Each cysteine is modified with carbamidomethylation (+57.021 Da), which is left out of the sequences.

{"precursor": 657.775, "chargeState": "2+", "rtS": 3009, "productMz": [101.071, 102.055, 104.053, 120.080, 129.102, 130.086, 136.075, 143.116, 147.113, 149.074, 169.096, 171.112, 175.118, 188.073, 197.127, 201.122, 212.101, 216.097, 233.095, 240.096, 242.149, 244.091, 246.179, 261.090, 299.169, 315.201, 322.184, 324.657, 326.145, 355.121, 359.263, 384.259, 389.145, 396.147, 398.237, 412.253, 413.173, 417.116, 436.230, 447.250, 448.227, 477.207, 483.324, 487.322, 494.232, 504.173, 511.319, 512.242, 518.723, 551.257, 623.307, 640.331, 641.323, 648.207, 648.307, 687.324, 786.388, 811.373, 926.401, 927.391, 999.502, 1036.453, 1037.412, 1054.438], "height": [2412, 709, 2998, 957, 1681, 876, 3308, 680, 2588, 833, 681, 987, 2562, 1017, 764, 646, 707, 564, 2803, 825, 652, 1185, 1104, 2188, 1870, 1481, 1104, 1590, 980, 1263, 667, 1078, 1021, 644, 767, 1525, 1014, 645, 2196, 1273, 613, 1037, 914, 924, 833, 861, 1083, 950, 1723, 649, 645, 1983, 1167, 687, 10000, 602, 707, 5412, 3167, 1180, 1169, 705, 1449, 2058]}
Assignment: MQ(+0.98)QDYPDNFR, almost certain
Modifications: deamidation on Q2 | Share of listed intensity explained: 55% | Bond coverage: 8 of 9 | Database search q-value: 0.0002 | Protein match: Ferredoxin--NADP reductase, chloroplastic (AXG93_3612s1120, A0A176WBD1) | Taxon: Marchantia polymorpha
Assigned peaks:
y1 +R 175.118
y2 +F 322.184
y3 +N 436.230
y4 +D 551.257
y5 +P 648.307
y5++ 324.657
y6 +Y 811.373
y7 +D 926.401
y8 +Q 1054.438
b2 +MQ(+0.98) 261.090
b3 +Q 389.145
b4 +D 504.173
y8-H2O 1036.453
y8-NH3 1037.412
y8-H2O++ 518.723
a2 233.095
int(QD-CO) 216.097
int(QD) 244.091
Q immonium 101.071
M immonium 104.053
F immonium 120.080
Y immonium 136.075

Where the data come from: Sample organism: Marchantia polymorpha. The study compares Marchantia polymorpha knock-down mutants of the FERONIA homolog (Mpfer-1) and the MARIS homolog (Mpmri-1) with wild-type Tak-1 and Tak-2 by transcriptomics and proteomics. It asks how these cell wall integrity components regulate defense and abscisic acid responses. Recorded for this sample: run type: fraction series; material: thallus with rhizoids; pooled conditions: Tak-1, Tak-2, Mpfer-1, Mpmri-1; extract: strong cation exchange fractionation; fraction: SCX fraction 6. Digestion enzyme: trypsin. Recorded with HCD fragmentation (instrument: Q Exactive Plus).